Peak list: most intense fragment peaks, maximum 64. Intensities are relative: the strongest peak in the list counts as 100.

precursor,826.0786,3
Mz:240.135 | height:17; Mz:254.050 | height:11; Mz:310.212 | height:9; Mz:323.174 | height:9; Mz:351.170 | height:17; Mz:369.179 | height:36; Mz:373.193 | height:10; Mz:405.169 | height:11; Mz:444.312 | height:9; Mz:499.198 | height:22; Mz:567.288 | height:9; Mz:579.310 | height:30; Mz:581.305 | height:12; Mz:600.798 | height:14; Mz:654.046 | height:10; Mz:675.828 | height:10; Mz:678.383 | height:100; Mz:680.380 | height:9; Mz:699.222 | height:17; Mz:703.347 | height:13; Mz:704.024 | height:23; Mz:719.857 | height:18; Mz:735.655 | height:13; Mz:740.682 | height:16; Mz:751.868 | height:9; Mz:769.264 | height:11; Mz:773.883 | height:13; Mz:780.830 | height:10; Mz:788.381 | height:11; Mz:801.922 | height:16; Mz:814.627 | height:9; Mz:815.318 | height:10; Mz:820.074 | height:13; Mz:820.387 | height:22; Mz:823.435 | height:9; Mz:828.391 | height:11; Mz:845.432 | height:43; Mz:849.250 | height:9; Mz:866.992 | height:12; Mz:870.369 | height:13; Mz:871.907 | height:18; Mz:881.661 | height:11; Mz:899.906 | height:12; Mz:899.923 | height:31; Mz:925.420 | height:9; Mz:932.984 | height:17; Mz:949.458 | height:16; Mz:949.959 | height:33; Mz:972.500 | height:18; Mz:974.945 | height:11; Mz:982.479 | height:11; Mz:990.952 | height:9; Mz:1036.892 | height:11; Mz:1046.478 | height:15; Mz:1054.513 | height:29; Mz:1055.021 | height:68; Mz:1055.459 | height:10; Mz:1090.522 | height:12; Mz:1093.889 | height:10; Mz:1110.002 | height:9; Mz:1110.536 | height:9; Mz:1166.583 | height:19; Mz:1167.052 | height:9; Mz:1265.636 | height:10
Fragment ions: 444.312 [y4], 1090.522 [y10], 719.857 [y13++], 899.923 [y17++], 949.458 [y18++], 1054.513 [y20++], 703.347 [y20+++], 240.135 [b2], 369.179 [b3], 579.310 [b5], 678.383 [b6], 600.798 [y11-H2O++], 1110.536 [y21-NH3++], 351.170 [b3-H2O], 820.074 [p-H2O+++], 820.387 [p-NH3+++], 310.212 [int(PIV)], 949.959 [y18++ iso1], 1055.021 [y20++ iso1]
Candidates:
1. [-18.0106]-EKEPIVGSTDYGKDEDSAEALLK, unlikely, 35%
Neutral mass: 2475.214 Da

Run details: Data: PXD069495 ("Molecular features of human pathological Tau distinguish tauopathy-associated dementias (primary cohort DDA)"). The origin of the sample is Homo sapiens. Experimental condition: material: cerebral cortex; clinical group: chronic traumatic encephalopathy; extract: sarkosyl-insoluble fraction. Enzyme: trypsin. The measurements were made on timsTOF Pro.